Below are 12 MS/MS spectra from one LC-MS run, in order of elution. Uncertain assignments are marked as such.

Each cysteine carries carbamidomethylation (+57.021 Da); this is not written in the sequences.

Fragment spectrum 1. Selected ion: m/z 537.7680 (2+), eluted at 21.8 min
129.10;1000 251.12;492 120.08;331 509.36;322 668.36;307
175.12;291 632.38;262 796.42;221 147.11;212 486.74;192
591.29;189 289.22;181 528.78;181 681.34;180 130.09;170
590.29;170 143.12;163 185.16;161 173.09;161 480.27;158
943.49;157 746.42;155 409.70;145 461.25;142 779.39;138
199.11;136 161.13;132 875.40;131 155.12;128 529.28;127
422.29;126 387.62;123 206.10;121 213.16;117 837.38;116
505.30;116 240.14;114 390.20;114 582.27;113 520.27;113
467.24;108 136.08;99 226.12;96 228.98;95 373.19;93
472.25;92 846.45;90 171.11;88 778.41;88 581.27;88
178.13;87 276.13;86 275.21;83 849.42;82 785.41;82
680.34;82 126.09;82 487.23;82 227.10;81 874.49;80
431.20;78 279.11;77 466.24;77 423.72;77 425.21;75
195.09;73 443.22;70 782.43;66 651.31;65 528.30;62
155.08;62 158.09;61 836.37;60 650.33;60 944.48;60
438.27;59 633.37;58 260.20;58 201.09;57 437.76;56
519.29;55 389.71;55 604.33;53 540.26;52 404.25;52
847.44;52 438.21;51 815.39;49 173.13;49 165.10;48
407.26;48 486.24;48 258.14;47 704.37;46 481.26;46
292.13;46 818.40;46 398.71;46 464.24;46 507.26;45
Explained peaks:
y1-H2O: 129.10
a2: 251.12
Imm-F: 120.08
y5: 668.36
y6: 796.42
y1: 147.11
y2: 289.22
y1-NH3: 130.09
y7: 943.49
y6-NH3: 779.39
y4: 505.30
y6-NH3 2+: 390.20
Imm-Y: 136.08
y7 2+: 472.25
y6-H2O: 778.41
b2: 279.11
y6-H2O 2+: 389.71
y3: 404.25
y6 2+: 398.71
Match: MFQYTDK[+14.0157]K - fairly high, 85%; alternatively MFQYTD[+14.0157]KK - very low, 5%

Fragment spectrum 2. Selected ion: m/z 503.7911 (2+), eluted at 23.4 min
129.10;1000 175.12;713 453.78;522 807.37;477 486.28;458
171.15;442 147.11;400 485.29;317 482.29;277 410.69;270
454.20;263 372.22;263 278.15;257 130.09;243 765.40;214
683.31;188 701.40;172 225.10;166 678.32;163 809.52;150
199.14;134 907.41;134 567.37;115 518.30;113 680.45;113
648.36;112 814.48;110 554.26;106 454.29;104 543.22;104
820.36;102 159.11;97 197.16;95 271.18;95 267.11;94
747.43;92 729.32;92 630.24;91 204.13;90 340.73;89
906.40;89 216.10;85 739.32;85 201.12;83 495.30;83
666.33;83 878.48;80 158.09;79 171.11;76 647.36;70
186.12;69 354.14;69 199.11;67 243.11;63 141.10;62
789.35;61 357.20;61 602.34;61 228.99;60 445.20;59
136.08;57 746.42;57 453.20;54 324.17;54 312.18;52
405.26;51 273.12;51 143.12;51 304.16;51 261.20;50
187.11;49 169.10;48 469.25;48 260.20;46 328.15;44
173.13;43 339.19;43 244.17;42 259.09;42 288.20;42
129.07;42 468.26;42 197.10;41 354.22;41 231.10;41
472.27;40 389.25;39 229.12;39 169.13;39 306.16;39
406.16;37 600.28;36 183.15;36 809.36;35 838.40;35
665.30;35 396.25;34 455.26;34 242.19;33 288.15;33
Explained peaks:
y1-H2O: 129.10
y1: 147.11
y4: 372.22
y1-NH3: 130.09
y7: 765.40
y7-CH4SO: 701.40
y8-CH4SO: 814.48
y2: 204.13
y6: 666.33
y8: 878.48
y2-H2O: 186.12
y2-NH3: 187.11
y4-H2O: 354.22
y5-CH4SO: 455.26
b2: 242.19
Match: KIVFM[+15.9949]PAGK - fairly high, 90%

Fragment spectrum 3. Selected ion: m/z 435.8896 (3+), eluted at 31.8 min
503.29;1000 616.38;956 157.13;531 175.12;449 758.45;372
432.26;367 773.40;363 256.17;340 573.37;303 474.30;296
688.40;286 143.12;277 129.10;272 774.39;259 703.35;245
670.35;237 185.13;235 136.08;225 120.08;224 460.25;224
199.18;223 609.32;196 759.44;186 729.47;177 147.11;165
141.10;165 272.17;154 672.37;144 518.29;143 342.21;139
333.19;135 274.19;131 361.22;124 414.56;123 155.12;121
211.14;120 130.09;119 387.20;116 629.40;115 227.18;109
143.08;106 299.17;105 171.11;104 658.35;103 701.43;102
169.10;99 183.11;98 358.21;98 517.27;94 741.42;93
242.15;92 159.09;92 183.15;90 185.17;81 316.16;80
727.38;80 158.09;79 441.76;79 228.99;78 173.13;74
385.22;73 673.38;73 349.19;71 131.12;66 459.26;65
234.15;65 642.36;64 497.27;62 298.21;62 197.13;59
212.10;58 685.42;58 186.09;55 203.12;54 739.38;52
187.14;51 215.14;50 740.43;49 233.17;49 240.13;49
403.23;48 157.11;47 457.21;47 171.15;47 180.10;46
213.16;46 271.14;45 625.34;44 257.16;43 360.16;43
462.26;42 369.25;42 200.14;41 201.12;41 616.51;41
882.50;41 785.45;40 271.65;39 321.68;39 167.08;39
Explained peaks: no assignments
Match: unassigned

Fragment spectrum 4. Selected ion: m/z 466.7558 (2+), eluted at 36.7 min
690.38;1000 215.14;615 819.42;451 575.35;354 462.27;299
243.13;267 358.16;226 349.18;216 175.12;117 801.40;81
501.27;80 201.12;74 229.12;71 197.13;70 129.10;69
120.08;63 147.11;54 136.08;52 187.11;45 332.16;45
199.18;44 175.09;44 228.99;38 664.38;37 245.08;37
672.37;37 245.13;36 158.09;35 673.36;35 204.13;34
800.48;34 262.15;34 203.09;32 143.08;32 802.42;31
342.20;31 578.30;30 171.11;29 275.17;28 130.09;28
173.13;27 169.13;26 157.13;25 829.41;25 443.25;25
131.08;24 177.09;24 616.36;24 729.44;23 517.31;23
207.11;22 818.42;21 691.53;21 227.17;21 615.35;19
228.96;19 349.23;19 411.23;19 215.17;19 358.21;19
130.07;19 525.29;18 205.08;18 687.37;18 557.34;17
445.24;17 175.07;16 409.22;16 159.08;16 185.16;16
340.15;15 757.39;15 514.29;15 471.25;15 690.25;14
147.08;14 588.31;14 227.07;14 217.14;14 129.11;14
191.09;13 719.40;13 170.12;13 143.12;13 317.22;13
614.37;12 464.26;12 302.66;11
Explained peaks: no assignments
Match: not identified

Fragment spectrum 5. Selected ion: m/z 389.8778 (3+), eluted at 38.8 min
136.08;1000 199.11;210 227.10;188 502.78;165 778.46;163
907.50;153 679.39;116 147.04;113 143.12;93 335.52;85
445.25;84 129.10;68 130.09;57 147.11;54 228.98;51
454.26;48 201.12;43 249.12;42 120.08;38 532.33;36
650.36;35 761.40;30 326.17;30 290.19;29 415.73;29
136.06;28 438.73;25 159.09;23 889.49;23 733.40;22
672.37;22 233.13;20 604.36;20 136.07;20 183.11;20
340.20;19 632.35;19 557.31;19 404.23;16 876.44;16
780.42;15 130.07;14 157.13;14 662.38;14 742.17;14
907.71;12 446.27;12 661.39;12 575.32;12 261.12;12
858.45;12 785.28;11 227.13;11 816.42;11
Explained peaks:
Imm-Y: 136.08
int. PE-CO: 199.11
int. PE: 227.10
y8 2+: 502.78
y6: 778.46
y7: 907.50
y5: 679.39
y8 3+: 335.52
y7-H2O 2+: 445.25
y1-H2O: 129.10
y1-NH3: 130.09
y1: 147.11
y7 2+: 454.26
Imm-F: 120.08
y4: 532.33
int. PEV: 326.17
int. FK[+14.0157]: 290.19
Imm-W: 159.09
y7-H2O: 889.49
int. PEVFK[+14.0157]G: 672.37
a2: 233.13
y5 2+: 340.20
b2: 261.12
Match: YPEVFK[+14.0157]GWK - low, 45%; alternatively none of these - low, 55%

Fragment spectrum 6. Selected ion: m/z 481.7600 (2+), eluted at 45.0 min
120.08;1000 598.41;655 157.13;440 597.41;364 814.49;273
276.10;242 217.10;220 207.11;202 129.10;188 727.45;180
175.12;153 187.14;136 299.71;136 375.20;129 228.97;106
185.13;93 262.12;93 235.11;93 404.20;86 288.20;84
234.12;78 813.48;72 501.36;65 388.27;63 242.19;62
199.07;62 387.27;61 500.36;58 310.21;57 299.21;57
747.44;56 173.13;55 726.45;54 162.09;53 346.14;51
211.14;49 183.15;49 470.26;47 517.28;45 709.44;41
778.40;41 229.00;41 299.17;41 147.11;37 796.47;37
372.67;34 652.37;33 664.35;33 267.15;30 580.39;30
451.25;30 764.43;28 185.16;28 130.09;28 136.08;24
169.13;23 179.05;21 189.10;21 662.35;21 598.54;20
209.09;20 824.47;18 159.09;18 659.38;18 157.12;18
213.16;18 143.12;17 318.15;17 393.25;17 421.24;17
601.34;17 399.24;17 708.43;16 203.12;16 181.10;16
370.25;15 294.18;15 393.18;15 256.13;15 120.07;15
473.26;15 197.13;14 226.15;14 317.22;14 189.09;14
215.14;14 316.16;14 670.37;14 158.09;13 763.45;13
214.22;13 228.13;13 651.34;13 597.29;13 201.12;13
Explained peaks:
Imm-F: 120.08
a2: 157.13
y2: 276.10
int. INF: 375.20
b2: 185.13
y3: 404.20
y4: 517.28
y6: 778.40
b3: 299.17
y5: 664.35
y1: 179.05
Match: AINFLKPC - medium, 75%; alternatively none of these - very low, 25%

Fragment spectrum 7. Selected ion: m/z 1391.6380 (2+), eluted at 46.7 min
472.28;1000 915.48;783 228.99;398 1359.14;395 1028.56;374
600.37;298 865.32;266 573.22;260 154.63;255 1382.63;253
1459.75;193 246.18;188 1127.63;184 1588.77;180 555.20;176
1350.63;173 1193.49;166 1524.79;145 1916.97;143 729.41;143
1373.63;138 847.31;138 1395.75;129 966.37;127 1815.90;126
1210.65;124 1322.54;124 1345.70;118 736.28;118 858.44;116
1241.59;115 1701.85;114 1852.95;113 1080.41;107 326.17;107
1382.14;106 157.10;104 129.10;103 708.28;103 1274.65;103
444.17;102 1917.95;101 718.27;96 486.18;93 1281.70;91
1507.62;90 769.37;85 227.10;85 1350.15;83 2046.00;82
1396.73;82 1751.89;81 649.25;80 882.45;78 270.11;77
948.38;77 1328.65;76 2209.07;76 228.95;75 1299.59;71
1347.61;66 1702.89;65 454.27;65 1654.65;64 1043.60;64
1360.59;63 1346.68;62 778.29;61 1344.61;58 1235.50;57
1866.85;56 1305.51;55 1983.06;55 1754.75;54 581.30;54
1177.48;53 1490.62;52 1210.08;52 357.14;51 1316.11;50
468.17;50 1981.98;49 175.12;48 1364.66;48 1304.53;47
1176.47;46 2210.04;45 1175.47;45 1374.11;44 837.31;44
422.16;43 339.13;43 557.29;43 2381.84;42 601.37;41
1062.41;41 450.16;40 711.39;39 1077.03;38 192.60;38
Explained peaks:
y4: 472.28
y8: 915.48
parent-CH4SO 2+: 1359.14
y9: 1028.56
y5: 600.37
b8: 865.32
b6: 573.22
parent-NH3 2+: 1382.63
y13: 1459.75
y2: 246.18
y10: 1127.63
y14: 1588.77
b6-H2O: 555.20
b11: 1193.49
y14-CH4SO: 1524.79
y17: 1916.97
y6: 729.41
b8-H2O: 847.31
y13-CH4SO: 1395.75
b9: 966.37
y16: 1815.90
b12: 1322.54
y12: 1345.70
b7: 736.28
y22 2+: 1241.59
y15: 1701.85
y17-CH4SO: 1852.95
b10: 1080.41
int. PEV: 326.17
parent-H2O 2+: 1382.14
a2: 157.10
y1-H2O: 129.10
a7: 708.28
y11: 1274.65
b5: 444.17
b7-H2O: 718.27
int. PDGSE: 486.18
y12-CH4SO: 1281.70
b14: 1507.62
int. PE: 227.10
y18: 2046.00
int. PDGSEY: 649.25
int. PDG: 270.11
y19: 2209.07
y24 2+: 1347.61
y4-H2O: 454.27
b15: 1654.65
b12-NH3: 1305.51
b11-NH3 iso1: 1177.48
b4: 357.14
b12-H2O: 1304.53
b11-NH3: 1176.47
b11-H2O: 1175.47
b4-H2O: 339.13
b10-H2O: 1062.41
Match: SPDGSEYETNLENAM[+15.9949]VIGEEKPEVK picked at isotope +1 - high, 99%

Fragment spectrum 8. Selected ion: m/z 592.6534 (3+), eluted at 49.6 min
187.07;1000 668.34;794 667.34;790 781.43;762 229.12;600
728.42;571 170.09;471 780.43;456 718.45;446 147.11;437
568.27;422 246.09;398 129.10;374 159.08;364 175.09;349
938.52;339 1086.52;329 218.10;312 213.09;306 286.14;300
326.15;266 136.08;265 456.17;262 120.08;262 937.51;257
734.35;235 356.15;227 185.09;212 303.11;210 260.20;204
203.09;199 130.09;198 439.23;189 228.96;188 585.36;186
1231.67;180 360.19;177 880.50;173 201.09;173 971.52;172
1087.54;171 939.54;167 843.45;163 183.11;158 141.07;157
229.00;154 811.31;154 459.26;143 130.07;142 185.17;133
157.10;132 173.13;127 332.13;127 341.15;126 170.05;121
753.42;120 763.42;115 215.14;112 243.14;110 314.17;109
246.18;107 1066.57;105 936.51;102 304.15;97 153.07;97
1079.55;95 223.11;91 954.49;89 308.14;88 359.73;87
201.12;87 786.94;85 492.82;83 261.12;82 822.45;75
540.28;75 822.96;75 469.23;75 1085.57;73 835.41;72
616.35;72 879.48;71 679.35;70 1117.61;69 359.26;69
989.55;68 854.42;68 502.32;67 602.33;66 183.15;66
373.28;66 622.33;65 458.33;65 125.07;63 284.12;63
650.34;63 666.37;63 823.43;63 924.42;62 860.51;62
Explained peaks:
y1: 147.11
y1-H2O: 129.10
a2: 175.09
Imm-F: 120.08
b2: 203.09
y1-NH3: 130.09
y5: 585.36
y10: 1231.67
b3: 332.13
y2: 246.18
y13 2+: 786.94
y14 2+: 822.45
y10 2+: 616.35
y9: 1117.61
Match: MAELVNQEFKPLEVK picked at isotope +1 - fairly high, 85%; alternatively none of these - very low, 15%

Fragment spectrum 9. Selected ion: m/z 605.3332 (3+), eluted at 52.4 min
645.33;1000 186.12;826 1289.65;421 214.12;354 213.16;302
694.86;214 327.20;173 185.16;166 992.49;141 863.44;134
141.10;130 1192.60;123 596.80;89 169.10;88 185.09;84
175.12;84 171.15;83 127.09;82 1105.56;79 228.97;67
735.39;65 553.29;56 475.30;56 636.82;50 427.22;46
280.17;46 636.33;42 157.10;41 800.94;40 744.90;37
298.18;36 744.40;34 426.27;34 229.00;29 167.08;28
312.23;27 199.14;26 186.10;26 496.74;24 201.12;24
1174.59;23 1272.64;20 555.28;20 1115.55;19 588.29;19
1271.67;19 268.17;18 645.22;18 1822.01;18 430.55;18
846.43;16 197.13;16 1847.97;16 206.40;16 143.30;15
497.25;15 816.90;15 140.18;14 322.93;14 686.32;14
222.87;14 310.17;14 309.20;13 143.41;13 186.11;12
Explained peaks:
y11 2+: 645.33
a2: 186.12
y11: 1289.65
b2: 214.12
int. VL: 213.16
y12 2+: 694.86
b3: 327.20
int. VL-CO: 185.16
y8: 992.49
y7: 863.44
y10: 1192.60
y10 2+: 596.80
int. PS: 185.09
y1: 175.12
int. VV-CO: 171.15
y9: 1105.56
y6: 735.39
y9 2+: 553.29
y4: 475.30
y11-NH3 2+: 636.82
int. PSLE: 427.22
int. PSL-H2O: 280.17
y11-H2O 2+: 636.33
int. PS-CO: 157.10
y14 2+: 800.94
int. PSL: 298.18
y13 2+: 744.40
b4: 426.27
int. PS-H2O: 167.08
int. VLV: 312.23
int. VV: 199.14
y8 2+: 496.74
int. SL: 201.12
y10-H2O: 1174.59
y11-NH3: 1272.64
int. PSLEQ: 555.28
y10-NH3 2+: 588.29
y7-NH3: 846.43
int. VP: 197.13
b3-NH3: 310.17
b3-H2O: 309.20
Match: NVLVVPSLEQMESAK[+14.0157]R - fairly high, 85%; alternatively none of these - very low, 15%

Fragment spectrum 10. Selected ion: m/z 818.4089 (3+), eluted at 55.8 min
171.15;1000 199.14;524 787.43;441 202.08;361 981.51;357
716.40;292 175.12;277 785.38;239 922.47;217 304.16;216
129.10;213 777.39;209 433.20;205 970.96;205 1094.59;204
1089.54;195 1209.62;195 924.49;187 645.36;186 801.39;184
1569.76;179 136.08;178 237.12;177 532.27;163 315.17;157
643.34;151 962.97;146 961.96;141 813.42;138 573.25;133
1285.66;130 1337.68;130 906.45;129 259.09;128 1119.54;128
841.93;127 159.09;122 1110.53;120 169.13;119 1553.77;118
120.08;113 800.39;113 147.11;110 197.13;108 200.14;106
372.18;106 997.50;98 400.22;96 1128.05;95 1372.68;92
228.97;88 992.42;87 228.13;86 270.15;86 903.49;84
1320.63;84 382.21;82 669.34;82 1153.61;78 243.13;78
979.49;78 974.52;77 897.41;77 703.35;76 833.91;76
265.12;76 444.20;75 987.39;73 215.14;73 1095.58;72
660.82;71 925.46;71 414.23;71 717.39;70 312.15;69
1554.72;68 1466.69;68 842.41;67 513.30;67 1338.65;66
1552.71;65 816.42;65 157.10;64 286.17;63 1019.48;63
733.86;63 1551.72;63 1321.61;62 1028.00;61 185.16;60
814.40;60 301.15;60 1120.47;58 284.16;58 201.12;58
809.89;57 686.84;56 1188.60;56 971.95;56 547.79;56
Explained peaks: no assignments
Match: unknown

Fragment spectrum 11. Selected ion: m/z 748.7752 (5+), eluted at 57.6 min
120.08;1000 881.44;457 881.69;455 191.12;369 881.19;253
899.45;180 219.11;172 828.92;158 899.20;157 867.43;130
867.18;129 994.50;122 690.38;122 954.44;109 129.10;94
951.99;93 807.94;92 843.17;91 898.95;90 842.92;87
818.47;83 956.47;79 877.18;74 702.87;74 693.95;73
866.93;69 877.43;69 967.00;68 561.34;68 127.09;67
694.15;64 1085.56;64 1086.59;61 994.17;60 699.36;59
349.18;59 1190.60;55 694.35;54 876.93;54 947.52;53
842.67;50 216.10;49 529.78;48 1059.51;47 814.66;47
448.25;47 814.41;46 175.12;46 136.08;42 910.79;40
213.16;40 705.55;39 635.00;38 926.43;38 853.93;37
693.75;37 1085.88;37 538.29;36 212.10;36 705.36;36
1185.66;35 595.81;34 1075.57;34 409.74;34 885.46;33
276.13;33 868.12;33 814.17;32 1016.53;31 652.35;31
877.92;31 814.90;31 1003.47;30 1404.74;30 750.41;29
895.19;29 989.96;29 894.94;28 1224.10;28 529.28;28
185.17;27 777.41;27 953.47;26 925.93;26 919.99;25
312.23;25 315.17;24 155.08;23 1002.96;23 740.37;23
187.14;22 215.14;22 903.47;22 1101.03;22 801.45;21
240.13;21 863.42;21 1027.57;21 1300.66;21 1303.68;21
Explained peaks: no assignments
Match: unknown

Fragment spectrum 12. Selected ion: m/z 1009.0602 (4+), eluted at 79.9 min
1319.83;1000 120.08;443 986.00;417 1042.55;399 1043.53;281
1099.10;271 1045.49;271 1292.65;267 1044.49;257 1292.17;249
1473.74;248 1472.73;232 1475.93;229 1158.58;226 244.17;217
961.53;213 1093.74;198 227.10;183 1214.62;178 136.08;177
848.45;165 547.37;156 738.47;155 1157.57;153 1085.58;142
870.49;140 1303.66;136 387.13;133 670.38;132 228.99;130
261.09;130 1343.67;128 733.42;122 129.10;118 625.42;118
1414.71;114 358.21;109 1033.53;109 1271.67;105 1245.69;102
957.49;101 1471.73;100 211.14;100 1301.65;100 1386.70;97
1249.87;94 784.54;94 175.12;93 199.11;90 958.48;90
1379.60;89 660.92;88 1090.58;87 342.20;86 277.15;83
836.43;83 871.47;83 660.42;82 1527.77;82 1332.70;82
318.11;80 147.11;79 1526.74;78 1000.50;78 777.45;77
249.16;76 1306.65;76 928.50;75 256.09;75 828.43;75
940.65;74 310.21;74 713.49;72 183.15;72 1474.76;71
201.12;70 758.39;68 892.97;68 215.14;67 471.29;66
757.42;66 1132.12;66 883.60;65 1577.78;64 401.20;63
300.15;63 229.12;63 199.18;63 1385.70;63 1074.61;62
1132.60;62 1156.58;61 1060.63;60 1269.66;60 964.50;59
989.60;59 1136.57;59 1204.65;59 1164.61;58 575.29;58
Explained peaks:
y13: 1319.83
b18 2+: 986.00
b19 2+: 1042.55
b20 2+: 1099.10
b24-NH3 2+: 1292.65
b24-H2O 2+: 1292.17
y11: 1093.74
b11: 1214.62
y11 2+: 547.37
b10: 1085.58
b8: 870.49
b6: 670.38
b12: 1343.67
y1-H2O: 129.10
b13: 1414.71
b19-H2O 2+: 1033.53
y8: 784.54
b20-NH3 2+: 1090.58
int. DLI: 342.20
b5-H2O 2+: 277.15
b15 2+: 836.43
y13 2+: 660.42
int. MEG: 318.11
y1: 147.11
b17 2+: 928.50
int. PLV: 310.21
y7: 713.49
b16 2+: 892.97
b7: 757.42
y9: 883.60
int. TE[+14.0157]GV: 401.20
int. E[+14.0157]GV: 300.15
b21 2+: 1164.61
Match: RLTE[+14.0157]GVSLSQEEAKELADLIMEGSIPEPLVAGILVALK - low, 50%; alternatively R[+14.0157]LTEGVSLSQEEAKELADLIMEGSIPEPLVAGILVALK - very low, 35%; alternatively none of these - very low, 15%

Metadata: Cleaved with trypsin. Tandem mass spectra were obtained on Orbitrap Exploris 480 by means of HCD fragmentation.